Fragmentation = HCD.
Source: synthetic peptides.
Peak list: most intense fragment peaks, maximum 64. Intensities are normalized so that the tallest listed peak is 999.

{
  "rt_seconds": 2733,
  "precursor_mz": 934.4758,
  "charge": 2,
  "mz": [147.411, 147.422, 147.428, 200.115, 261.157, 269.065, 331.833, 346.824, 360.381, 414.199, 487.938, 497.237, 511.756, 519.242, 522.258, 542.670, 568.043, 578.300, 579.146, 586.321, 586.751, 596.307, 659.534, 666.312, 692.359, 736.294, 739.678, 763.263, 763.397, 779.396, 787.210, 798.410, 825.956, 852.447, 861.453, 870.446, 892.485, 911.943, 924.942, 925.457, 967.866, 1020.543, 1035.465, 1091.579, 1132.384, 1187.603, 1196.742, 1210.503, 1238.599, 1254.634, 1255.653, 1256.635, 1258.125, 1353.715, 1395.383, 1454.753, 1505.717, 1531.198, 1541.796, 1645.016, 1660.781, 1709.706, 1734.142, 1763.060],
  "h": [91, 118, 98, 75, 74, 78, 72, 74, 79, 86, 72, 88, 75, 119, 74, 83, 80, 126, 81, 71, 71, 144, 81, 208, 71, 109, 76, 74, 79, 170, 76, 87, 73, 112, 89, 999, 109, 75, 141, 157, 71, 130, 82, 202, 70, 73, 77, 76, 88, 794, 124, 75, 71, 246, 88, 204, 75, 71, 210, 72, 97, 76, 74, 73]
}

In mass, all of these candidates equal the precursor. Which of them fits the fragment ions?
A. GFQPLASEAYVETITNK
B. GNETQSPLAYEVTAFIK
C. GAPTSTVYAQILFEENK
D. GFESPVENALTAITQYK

The answer is C, GAPTSTVYAQILFEENK. Matched b and y ions by option: 2 for A, 0 for B, 13 for C and 0 for D.

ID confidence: 99%
Explained peaks: 261.157 y2 | 414.199 b5 | 497.237 b6-H2O | 519.242 y4 | 596.307 b7-H2O | 666.312 y5 | 779.396 y6 | 861.453 y15-H2O^2 | 870.446 y15^2 | 892.485 y7 | 925.457 parent-H2O^2 | 1020.543 y8 | 1091.579 y9 | 1254.634 y10 | 1353.715 y11 | 1454.753 y12 | 1541.796 y13